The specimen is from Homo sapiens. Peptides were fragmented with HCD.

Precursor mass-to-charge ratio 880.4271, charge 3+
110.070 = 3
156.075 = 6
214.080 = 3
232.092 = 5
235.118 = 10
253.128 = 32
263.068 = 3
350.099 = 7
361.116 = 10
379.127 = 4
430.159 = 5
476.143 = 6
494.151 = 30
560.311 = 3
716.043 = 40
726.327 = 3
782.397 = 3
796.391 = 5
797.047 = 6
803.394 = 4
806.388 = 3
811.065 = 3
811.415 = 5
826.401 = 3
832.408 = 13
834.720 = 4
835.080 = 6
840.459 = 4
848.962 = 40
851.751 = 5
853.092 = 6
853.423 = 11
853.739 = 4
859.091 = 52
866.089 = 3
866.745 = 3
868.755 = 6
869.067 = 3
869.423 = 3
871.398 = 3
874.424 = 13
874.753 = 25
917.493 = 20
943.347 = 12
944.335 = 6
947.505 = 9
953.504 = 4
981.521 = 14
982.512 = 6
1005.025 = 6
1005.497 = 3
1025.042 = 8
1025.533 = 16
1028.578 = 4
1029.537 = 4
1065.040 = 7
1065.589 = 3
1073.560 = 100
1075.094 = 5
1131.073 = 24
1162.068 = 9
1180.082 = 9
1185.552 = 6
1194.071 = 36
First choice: SGSM[+15.9949]DPSGAHPSVRQTPSRQPPLPH [strong, 90%]
Mods: oxidation on M4 | Intensity explained: 70% | Bonds covered: 11 of 24 | Protein match: KH domain-containing, RNA-binding, signal transduction-associated protein 1 (KHDRBS1, Q07666) | Protein's organism: Homo sapiens | Order taken from the database: S1-G2, G8-A9, P11-Q20, P21-L23
Ion assignments: 156.075 y1 +H; 253.128 y2 +P; 560.311 y5 +PPL; 848.962 y15++; 917.493 y16++ +H; 981.521 y18++ +GA; 1025.042 y19++ +S; 1073.560 y20++ +P; 1131.073 y21++ +D; 803.394 y22+++ +M[+15.9949]; 832.408 y23+++ +S; 232.092 b3 +SGS; 379.127 b4 +M[+15.9949]; 494.151 b5 +D; 943.347 b10; 1194.071 b23++; 235.118 y2-H2O; 840.459 y15-NH3++; 1065.040 y20-NH3++; 214.080 b3-H2O; 361.116 b4-H2O; 476.143 b5-H2O; 1185.552 b23-NH3++; 859.091 precursor-CH4SO+++; 874.424 precursor-H2O+++; 874.753 precursor-NH3+++; 263.068 int M[+15.9949]D; 350.099 int SM[+15.9949]D; 110.070 imm(H)